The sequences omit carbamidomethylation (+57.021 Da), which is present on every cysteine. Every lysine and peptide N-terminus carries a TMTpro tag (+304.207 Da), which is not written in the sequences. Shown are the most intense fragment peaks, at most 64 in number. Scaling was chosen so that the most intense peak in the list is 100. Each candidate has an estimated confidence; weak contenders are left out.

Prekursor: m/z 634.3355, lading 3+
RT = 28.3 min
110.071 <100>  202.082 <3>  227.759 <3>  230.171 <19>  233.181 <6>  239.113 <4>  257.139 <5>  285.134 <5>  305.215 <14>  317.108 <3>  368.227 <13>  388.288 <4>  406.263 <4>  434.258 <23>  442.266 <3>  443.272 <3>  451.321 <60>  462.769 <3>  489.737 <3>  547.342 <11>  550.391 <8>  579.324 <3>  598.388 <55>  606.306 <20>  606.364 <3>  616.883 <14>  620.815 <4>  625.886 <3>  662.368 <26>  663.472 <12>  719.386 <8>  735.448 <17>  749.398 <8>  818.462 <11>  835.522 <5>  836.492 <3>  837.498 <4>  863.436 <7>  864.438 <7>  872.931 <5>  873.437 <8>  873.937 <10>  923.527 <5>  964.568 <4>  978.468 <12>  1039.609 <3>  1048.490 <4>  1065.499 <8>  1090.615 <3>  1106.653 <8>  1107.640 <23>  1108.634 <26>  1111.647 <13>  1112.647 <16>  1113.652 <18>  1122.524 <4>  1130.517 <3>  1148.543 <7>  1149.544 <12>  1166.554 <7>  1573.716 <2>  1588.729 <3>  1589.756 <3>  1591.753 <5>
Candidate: ELDSNDSTHFK (0.99)
Modifications: only the fixed ones; Chemical formula: C70[13C]14H131N17[15N]4O28; Monoisotopic mass: 1899.9824 Da; Share of listed intensity explained: 57%; Bonds covered: 10 of 10; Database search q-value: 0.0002; Order not shown by the fragments: none
Ions assigned: 110.071 imm(H) | 451.321 y1+ | 598.388 y2+ | 662.368 b3+ | 434.258 b1+ | 735.448 y3+ | 305.215 intact tag | 368.227 y3++ | 978.468 b6+ | 547.342 b2+ | 749.398 b4+ | 1065.499 b7+ | 1166.554 b8+ | 1148.543 b8-H2O+ | 864.438 b5+ isotope | 863.436 b5+ | 285.134 int(HF) | 257.139 int(HF-CO) | 923.527 y5+ | 239.113 int(TH) | 406.263 a1+ | 317.108 int(DSN) | 202.082 int(SN) | 836.492 y4+

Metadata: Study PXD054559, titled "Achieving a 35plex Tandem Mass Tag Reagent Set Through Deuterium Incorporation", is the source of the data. Source species: Homo sapiens. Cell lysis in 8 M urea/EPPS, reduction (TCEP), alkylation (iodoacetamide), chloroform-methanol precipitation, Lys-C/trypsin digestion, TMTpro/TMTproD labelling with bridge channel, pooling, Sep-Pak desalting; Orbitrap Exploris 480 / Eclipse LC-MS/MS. For digestion, trypsin was used. The experiment used HCD for fragmentation.